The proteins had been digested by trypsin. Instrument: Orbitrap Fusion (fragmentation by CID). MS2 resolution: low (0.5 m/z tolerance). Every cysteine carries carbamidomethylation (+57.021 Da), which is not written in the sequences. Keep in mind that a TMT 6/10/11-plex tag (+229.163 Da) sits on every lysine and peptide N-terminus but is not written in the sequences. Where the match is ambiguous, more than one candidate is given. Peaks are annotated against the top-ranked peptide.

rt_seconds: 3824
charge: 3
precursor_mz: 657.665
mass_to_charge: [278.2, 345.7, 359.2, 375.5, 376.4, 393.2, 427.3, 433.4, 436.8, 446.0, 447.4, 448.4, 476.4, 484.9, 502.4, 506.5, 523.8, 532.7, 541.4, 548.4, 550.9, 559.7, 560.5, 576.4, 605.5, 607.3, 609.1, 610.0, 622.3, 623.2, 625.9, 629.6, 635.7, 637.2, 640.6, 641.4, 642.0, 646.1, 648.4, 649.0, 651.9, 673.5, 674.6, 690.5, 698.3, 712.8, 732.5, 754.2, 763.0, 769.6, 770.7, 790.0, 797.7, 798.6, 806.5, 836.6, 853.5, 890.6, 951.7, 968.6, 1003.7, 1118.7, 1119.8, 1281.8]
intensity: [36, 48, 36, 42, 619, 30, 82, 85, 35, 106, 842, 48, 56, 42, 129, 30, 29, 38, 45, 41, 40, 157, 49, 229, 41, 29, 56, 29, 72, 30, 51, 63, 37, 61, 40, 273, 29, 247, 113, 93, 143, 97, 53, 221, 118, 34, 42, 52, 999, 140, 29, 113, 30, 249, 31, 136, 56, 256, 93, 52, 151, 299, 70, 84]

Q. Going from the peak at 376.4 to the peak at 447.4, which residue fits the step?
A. For a gap of 71.0, the match is alanine (A), with residue mass 71.0.

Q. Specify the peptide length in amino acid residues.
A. 13 residues long.

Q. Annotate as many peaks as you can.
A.
376.4	y1+ +K
447.4	y2+ +A
576.4	y3+ +E
690.5	y4+ +N
853.5	y5+ +Y
427.3	y5++
968.6	y6+ +D
484.9	y6++
541.4	y7++ +L
732.5	b4+
890.6	b6+ +SA
446.0	b6++
1003.7	b7+ +L
502.4	b7++
1118.7	b8+ +D
559.7	b8++
1281.8	b9+ +Y
641.4	b9++
698.3	b10++ +N
763.0	b11++ +E
798.6	b12++ +A
673.5	y4-NH3+
836.6	y5-NH3+
436.8	b6-H2O++
550.9	b8-H2O++
651.9	precursor-H2O+++
448.4	y2+ isotope
674.6	y4-NH3+ isotope
1119.8	b8+ isotope

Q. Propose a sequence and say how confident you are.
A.
* LCNDSALDYNEAK 99%

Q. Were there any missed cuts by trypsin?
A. It has none.